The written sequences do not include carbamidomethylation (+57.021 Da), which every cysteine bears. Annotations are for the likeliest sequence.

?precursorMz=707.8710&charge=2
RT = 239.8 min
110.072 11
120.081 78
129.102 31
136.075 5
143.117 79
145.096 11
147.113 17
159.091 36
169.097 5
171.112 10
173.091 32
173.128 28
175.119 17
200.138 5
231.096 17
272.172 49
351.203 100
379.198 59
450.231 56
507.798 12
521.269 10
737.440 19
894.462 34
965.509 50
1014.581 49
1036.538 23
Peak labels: y1-H2O 129.102 | imm(Y) 136.075 | y1 147.113 | imm(W) 159.091 | a4 351.203 | b4 379.198 | b5 450.231 | b6 521.269 | y7 894.462 | y8 965.509 | y9 1036.538
Peptide call: [Gln->pyro-Glu]-QPGLAAWYAEVVK
Reliability: highly likely, 90%
Modified residues: cyclisation to pyroglutamate on the N-terminus
Monoisotopic mass: 1413.7293 Da
Mass error: -1.3 ppm
Share of listed intensity explained: 50%
Backbone bonds with an ion: 4 of 12
From protein: Glutathione S-transferase family protein (PP_0335, Q88QZ9)
Order not fixed by the main ion series: Q1-L4, W7-V12

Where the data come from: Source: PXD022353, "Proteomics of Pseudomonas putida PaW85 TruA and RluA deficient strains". The analysed material came from Pseudomonas putida KT2440. Experimental condition: strain: PaW85 (KT2440 isogenic); material: whole cells; genotype: wild type; medium: M9 glucose + casamino acids; time: mid-log phase. Digest: trypsin. Instrument for these spectra: LTQ Orbitrap XL.